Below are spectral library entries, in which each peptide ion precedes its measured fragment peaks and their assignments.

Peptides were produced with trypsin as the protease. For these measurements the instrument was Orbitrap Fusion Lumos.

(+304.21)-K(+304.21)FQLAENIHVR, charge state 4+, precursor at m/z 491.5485
m_z: 110.07 intensity: 82 annotation: Imm-H;
m_z: 120.08 intensity: 105 annotation: Imm-F;
m_z: 175.12 intensity: 91 annotation: y1;
m_z: 206.13 intensity: 89 annotation: y3(2+);
m_z: 226.81 intensity: 53;
m_z: 226.83 intensity: 99;
m_z: 237.13 intensity: 33 annotation: internal HV;
m_z: 274.19 intensity: 114 annotation: y2;
m_z: 276.13 intensity: 36 annotation: internal FQ;
m_z: 305.21 intensity: 34 annotation: whole tag;
m_z: 355.26 intensity: 51;
m_z: 365.19 intensity: 32 annotation: internal NIH;
m_z: 368.76 intensity: 29;
m_z: 369.26 intensity: 490 annotation: b1(2+);
m_z: 388.29 intensity: 40;
m_z: 394.22 intensity: 74 annotation: y3-NH3;
m_z: 411.25 intensity: 334 annotation: y3;
m_z: 421.23 intensity: 35;
m_z: 428.80 intensity: 93;
m_z: 442.80 intensity: 548 annotation: b2(2+);
m_z: 451.31 intensity: 266;
m_z: 506.82 intensity: 1000 annotation: b3(2+);
m_z: 524.33 intensity: 133 annotation: y4;
m_z: 534.31 intensity: 42;
m_z: 549.37 intensity: 78;
m_z: 563.37 intensity: 380 annotation: b4(2+);
m_z: 598.88 intensity: 235 annotation: b5(2+);
m_z: 621.34 intensity: 31 annotation: y5-NH3;
m_z: 638.37 intensity: 245 annotation: y5;
m_z: 663.41 intensity: 158 annotation: b6(2+);
m_z: 720.43 intensity: 117 annotation: b7(2+);
m_z: 720.93 intensity: 123 annotation: b7(2+) M+1;
m_z: 749.41 intensity: 38 annotation: y6-H2O;
m_z: 750.39 intensity: 53 annotation: y6-NH3;
m_z: 767.41 intensity: 244 annotation: y6;
m_z: 821.43 intensity: 44;
m_z: 838.45 intensity: 206 annotation: y7;
m_z: 851.51 intensity: 31;
m_z: 852.51 intensity: 46;
m_z: 951.54 intensity: 72 annotation: y8
Chance of being right: 0.99

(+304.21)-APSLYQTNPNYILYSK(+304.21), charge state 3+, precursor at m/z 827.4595
m_z: 136.08 intensity: 315 annotation: Imm-Y;
m_z: 212.10 intensity: 370 annotation: internal NP;
m_z: 226.82 intensity: 909;
m_z: 226.83 intensity: 132;
m_z: 230.11 intensity: 90 annotation: internal QT;
m_z: 249.16 intensity: 100;
m_z: 292.13 intensity: 194 annotation: internal YQ;
m_z: 305.22 intensity: 105 annotation: whole tag;
m_z: 329.18 intensity: 113;
m_z: 347.17 intensity: 130;
m_z: 375.17 intensity: 524 annotation: internal PNY;
m_z: 376.25 intensity: 562 annotation: b1;
m_z: 443.23 intensity: 94;
m_z: 451.32 intensity: 473 annotation: y1;
m_z: 459.26 intensity: 129;
m_z: 460.25 intensity: 140;
m_z: 488.25 intensity: 121 annotation: internal PNYI;
m_z: 524.29 intensity: 180;
m_z: 538.35 intensity: 969 annotation: y2;
m_z: 560.34 intensity: 134 annotation: b3;
m_z: 582.33 intensity: 90;
m_z: 600.33 intensity: 94;
m_z: 638.85 intensity: 88;
m_z: 645.42 intensity: 123 annotation: a4;
m_z: 673.42 intensity: 940 annotation: b4;
m_z: 687.35 intensity: 147;
m_z: 701.41 intensity: 934 annotation: y3;
m_z: 754.88 intensity: 86;
m_z: 768.89 intensity: 112;
m_z: 777.40 intensity: 432;
m_z: 808.49 intensity: 110 annotation: a5;
m_z: 814.50 intensity: 1000 annotation: y4;
m_z: 836.48 intensity: 677 annotation: b5;
m_z: 927.59 intensity: 289 annotation: y5;
m_z: 964.54 intensity: 367 annotation: b6;
m_z: 1065.59 intensity: 228 annotation: b7;
m_z: 1090.65 intensity: 128 annotation: y6;
m_z: 1162.60 intensity: 91 annotation: b8-NH3;
m_z: 1179.63 intensity: 554 annotation: b8;
m_z: 1301.74 intensity: 146 annotation: y8
Chance of being right: 0.95